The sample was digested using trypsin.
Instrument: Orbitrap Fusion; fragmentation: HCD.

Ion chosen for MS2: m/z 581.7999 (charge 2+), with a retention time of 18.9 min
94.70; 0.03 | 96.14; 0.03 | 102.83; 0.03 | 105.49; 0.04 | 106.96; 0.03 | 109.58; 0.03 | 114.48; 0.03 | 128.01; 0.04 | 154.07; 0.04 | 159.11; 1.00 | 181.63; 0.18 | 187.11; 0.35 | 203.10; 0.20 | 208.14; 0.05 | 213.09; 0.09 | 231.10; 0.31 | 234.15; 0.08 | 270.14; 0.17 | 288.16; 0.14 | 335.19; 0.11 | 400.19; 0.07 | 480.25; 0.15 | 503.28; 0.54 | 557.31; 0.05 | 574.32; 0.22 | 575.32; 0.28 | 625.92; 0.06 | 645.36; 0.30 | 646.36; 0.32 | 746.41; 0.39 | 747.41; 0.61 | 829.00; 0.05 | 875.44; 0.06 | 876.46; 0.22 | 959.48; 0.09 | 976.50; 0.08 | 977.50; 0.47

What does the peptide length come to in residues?
Length: 12 residues.

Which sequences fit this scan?
SVTETAAPATSK
Reliability: 99%

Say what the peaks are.
159.11 (a2), 503.28 (y5), 746.41 (y8), 187.11 (b2), 231.10 (int(TE)), 645.36 (y7), 574.32 (y6), 203.10 (int(TE-CO)), 270.14 (b3-H2O), 288.16 (b3), 335.19 (y3), 213.09 (int(TE-H2O)), 959.48 (y10-NH3), 976.50 (y10), 234.15 (y2), 875.44 (y9)

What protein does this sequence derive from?
Protein TIC 62, chloroplastic (TIC62, Q8H0U5), residues 518 to 529 (other genes whose proteins hold it: 4).

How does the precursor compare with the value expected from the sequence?
theoretical_mz=581.8011; error=-2.1 ppm.